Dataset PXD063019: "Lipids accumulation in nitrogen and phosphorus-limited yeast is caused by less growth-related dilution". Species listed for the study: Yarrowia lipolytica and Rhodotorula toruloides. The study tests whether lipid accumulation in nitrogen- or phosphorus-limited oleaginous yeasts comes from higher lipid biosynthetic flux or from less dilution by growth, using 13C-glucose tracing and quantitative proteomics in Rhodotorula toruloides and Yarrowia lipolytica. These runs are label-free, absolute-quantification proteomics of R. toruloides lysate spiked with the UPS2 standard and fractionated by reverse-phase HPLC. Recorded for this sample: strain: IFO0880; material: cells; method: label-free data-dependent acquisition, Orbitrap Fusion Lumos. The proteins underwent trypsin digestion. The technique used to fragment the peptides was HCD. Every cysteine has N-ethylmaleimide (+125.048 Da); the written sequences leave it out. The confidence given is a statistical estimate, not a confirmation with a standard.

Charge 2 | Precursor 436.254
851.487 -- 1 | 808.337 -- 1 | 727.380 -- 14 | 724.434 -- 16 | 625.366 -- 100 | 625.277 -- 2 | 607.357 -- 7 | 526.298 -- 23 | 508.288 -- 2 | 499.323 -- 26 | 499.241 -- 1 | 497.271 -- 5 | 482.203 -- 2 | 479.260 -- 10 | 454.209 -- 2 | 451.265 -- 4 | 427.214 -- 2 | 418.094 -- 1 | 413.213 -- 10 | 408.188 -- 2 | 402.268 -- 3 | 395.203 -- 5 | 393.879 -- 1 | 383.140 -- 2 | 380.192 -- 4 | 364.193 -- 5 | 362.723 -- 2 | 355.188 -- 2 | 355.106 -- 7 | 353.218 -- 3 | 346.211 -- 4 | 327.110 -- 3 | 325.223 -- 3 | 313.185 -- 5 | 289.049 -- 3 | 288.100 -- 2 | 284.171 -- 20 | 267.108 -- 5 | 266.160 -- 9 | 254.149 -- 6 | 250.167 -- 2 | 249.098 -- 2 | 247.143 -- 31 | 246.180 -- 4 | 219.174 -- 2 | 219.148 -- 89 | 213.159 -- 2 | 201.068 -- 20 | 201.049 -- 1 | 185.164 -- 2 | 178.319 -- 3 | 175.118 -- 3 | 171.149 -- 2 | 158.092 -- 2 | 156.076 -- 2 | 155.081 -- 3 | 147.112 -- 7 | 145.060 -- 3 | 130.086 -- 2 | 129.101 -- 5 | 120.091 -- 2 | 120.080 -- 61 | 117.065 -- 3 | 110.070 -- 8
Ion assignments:
y1 147.112
y2 284.171
y3 413.213
y4 526.298
y5 625.366
y5^2 313.185
y6 724.434
y6^2 362.723
b2 247.143
b3 346.211
y1-18 129.101
y1-17 130.086
y2-18 266.160
y3-18 395.203
y4-18 508.288
y5-18 607.357
a2 219.148
int. VL-28 185.164
int. VL 213.159
int. EH-18 249.098
int. EH 267.108
int. LEH 380.192
int. VLEH 479.260
imm. H 110.070
imm. F 120.080
Putative peptide: FVVLEHK
Chance of being right: 99%
Could also be: none in contention
Modifications: none
Molecular formula: C42H66N10O10
Calculated monoisotopic mass: 870.4963 Da
Matched intensity: 74%
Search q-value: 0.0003
Order not fixed by the main ion series: none